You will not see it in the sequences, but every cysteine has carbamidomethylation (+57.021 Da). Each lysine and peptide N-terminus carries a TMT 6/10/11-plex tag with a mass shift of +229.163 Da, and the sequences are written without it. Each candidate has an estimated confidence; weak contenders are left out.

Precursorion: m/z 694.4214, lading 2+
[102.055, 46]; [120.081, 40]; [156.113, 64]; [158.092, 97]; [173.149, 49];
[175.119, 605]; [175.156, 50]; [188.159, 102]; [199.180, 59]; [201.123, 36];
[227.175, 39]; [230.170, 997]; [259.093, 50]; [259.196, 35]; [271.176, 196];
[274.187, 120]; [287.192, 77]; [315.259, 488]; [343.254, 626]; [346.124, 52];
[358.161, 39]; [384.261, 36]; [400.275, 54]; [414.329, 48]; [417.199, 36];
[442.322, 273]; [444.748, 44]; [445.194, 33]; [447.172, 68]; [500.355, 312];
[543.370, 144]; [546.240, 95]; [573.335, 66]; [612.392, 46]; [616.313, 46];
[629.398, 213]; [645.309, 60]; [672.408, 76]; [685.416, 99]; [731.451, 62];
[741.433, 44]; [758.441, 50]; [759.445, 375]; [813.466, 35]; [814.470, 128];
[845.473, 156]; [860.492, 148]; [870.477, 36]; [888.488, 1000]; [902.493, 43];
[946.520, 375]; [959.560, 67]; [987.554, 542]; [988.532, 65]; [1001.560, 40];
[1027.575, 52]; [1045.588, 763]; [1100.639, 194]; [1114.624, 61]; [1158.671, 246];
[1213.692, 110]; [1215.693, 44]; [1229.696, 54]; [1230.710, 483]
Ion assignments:
175.119	y1
500.355	y4
629.398	y5
758.441	y6
845.473	y7
946.520	y8
1045.588	y9
343.254	b1
442.322	b2
543.370	b3
759.445	b5
888.488	b6
987.554	b7
1100.639	b8
158.092	y1-NH3
271.176	y2-NH3
384.261	y3-NH3
1027.575	y9-H2O
612.392	b4-H2O
741.433	b5-H2O
870.477	b6-H2O
315.259	a1
414.329	a2
731.451	a5
860.492	a6
959.560	a7
685.416	precursor-H2O 2+
199.180	int II-CO
201.123	int VT
227.175	int II
259.093	int EE
346.124	int SEE
358.161	int EEV
417.199	int VTSE
445.194	int SEEV
447.172	int TSEE
102.055	immonium E
230.170	intact tag
Leading candidate: IVTSEEVIIR (confidence 99%)
Chemical formula: C59[13C]4H111N14[15N]O19
Monoisotopic mass: 1386.8285 Da
Precursor error: -0.2 ppm
Share of listed intensity explained: 79%
Species: Mus musculus
Residues whose order the peaks leave open: none

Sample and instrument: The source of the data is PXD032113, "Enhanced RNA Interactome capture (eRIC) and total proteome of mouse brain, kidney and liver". Material from Mus musculus was analysed. Sample conditions: strain: C57BL/6J; genotype: wild type. The protease here was trypsin. The mass spectrometer was Orbitrap Fusion Lumos.